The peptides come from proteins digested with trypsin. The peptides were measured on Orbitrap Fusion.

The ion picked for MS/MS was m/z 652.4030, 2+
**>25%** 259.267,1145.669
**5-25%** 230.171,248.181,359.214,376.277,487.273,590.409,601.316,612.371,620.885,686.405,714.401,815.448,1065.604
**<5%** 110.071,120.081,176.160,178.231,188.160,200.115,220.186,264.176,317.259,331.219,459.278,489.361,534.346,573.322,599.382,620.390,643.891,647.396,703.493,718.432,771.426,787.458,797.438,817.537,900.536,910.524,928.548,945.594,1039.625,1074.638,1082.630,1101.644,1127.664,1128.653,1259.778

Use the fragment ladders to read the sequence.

Precursor m/z 652.4030 at 2+ works out to 1302.791 Da neutral mass.

y fragments, read from the C-terminus, starting with one water and one proton (19.018):
y1 376.277: +357.259 = K(+229.16)
y2 489.361: +113.084 = L/I
y3 590.409: +101.048 = T
y4 703.493: +113.084 = L/I
y5 817.537: +114.044 = N
y6 945.594: +128.057 = Q
The whole peptide (MH+) lies 358.20 above the last y ion, matching E with the terminal +229.16

b-ion ladder, read starting at the N-terminus, from a single proton (1.007):
b1 359.214: +358.207 = E with the terminal +229.16
b2 487.273: +128.059 = Q
b3 601.316: +114.043 = N
b4 714.401: +113.085 = L/I
b5 815.448: +101.047 = T
From the final b ion to the whole peptide (MH+ minus water): 470.34 = a gap, perhaps K(+229.16) + L/I

Calculated mass 1302.791 Da; matched peptide (+229.16)-EQNITIK(+229.16). These steps cannot tell L from I.

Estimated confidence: 0.99
Fragment annotation: 230.171 tag ion | 376.277 y1 | 601.316 b3 | 590.409 y3 | 815.448 b5 | 714.401 b4 | 359.214 b1 | 686.405 a4 | 487.273 b2 | 489.361 y2 | 331.219 a1 | 573.322 a3 | 703.493 y4 | 817.537 y5 | 945.594 y6 | 797.438 b5-H2O | 643.891 parent-NH3 2+ | 910.524 b6-H2O | 459.278 a2 | 787.458 a5